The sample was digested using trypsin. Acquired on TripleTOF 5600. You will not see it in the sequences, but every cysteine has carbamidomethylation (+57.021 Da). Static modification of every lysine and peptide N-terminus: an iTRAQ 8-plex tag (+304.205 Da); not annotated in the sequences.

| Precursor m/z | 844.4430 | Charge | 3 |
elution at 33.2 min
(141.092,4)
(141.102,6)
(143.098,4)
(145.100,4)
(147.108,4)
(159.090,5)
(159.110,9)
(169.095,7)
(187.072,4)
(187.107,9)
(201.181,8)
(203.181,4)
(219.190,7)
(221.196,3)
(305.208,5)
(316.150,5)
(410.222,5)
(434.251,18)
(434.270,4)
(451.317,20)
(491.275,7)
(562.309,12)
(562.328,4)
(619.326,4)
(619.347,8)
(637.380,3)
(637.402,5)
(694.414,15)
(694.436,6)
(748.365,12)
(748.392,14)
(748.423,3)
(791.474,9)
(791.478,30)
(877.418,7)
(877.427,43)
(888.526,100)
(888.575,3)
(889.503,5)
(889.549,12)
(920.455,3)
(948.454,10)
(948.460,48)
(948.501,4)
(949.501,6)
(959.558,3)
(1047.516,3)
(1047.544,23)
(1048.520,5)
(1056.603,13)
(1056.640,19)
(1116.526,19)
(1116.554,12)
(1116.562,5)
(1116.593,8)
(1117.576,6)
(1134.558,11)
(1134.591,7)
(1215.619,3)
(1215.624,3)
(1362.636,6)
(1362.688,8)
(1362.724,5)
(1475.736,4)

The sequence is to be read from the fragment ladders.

With a charge of 3+, the precursor at m/z 844.4430 amounts to 2530.307 Da as a neutral molecule.

y series, read from the C-terminus, beginning at water plus a proton (19.018):
y1 451.317: +432.299 = K(+304.21)
y2 637.402: +186.085 = W
y3 694.414: +57.012 = G
y4 791.474: +97.060 = P
y5 888.526: +97.052 = P
y6 959.558: +71.032 = A
y7 1056.603: +97.045 = P
Step from the last y ion to MH+: 1474.71 = a stretch that the mass alone does not identify

b series, reading in from the N-terminus, initial value a proton (1.007):
b1 434.251: +433.244 = E with the terminal +304.21
b2 491.275: +57.024 = G
b3 562.309: +71.034 = A
b4 619.326: +57.017 = G
b5 748.365: +129.039 = E
b6 877.418: +129.053 = E
b7 948.460: +71.042 = A
b8 1047.516: +99.056 = V
b9 1134.558: +87.042 = S
b11 1362.688: +228.130 = a gap that fits D + L/I, or E + V (order open)

Given the precursor mass, the b ion at 1362.688 and the y ion at 1056.603 break bonds that are 113.03 apart: L/I

Combined: EGAGEEAVS<gap 228.130>LPAPPGWK. These steps give only the mass of each gap. Mass does not tell L from I, so L stands for either.

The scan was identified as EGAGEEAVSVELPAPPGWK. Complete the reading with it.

Gap 228.130 -> VE (228.111)
The whole peptide comes to 2530.353 Da, against 2530.307 measured.

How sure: secure
Matched peaks:
mz,ion
141.102,int PA-CO
159.090,imm(W)
169.095,int PA
187.072,int GE
187.107,int VS
316.150,int SVE
434.251,b1
451.317,y1
491.275,b2
562.309,b3
619.326,b4
637.402,y2
694.414,y3
748.365,b5
791.474,y4
877.418,b6
888.526,y5
920.455,a7
948.460,b7
948.501,y15-NH3++
959.558,y6
1047.516,b8
1056.603,y7
1116.554,b9-H2O
1134.558,b9
1215.619,b10-H2O
1362.688,b11
1475.736,b12